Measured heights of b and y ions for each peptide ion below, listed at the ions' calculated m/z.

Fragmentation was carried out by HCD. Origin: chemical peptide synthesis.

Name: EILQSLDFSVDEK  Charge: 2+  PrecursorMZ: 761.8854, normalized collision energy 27
147.1128; 6 [y1+] | 243.1339; 47 [b2+] | 276.1554; 10 [y2+] | 356.2180; 11 [b3+] | 391.1823; 19 [y3+] | 484.2766; 4 [b4+] | 490.2508; 3 [y4+] | 571.3086; 3 [b5+] |
577.2828; 15 [y5+] | 584.2800; 9 [y10++] | 640.8221; 15 [y11++] | 724.3512; 25 [y6+] | 839.3781; 35 [y7+] | 952.4622; 33 [y8+] | 1039.4943; 100 [y9+] | 1167.5529; 36 [y10+] |
1280.6368; 34 [y11+]

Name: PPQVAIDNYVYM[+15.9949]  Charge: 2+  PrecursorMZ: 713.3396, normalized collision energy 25
166.0532; 40 [y1+] | 323.1714; 3 [b3+] | 329.1166; 100 [y2+] | 422.2398; 10 [b4+] | 428.1850; 5 [y3+] | 493.2769; 7 [b5+] | 591.2483; 1 [y4+] | 606.3610; 10 [b6+] |
721.3879; 7 [b7+] | 835.4308; 12 [b8+] | 998.4942; 24 [b9+] | 1097.5626; 59 [b10+] | 1260.6259; 12 [b11+]

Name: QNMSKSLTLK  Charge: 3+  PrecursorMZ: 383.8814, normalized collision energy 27
147.1128; 100 [y1+] | 181.1259; 3 [y3++] | 237.6679; 4 [y4++] | 243.1088; 6 [b2+] | 260.1969; 45 [y2+] | 281.1840; 3 [y5++] | 295.1418; 2 [b5++] | 345.2314; 14 [y6++] |
361.2445; 87 [y3+] | 374.1493; 2 [b3+] | 388.7475; 58 [y7++] | 454.2677; 38 [y8++] | 474.3286; 29 [y4+] | 502.2657; 9 [b9++] | 511.2892; 16 [y9++] | 561.3607; 98 [y5+] |
689.4556; 11 [y6+] | 776.4876; 24 [y7+]

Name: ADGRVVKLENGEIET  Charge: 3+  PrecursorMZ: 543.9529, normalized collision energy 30
120.0655; 100 [y1+] | 187.0713; 8 [b2+] | 363.7165; 6 [b7++] | 420.2585; 9 [b8++] | 484.7798; 8 [b9++] | 570.3120; 13 [b11++] | 598.3307; 60 [b6+] | 634.8333; 87 [b12++] |
691.3754; 53 [b13++] | 726.4257; 14 [b7+] | 755.8966; 55 [b14++] | 968.5524; 13 [b9+]

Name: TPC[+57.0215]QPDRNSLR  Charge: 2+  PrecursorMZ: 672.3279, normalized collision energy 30
175.1190; 100 [y1+] | 199.1077; 5 [b2+] | 323.1932; 9 [y5++] | 375.2350; 6 [y3+] | 487.1969; 29 [b4+] | 489.2780; 17 [y4+] | 528.7300; 5 [b9++] | 573.2776; 21 [y9++] |
585.2720; 5 [b10++] | 621.8040; 37 [y10++] | 645.3791; 74 [y5+] | 699.2767; 45 [b6+] | 1056.4528; 8 [b9+] | 1169.5367; 38 [b10+]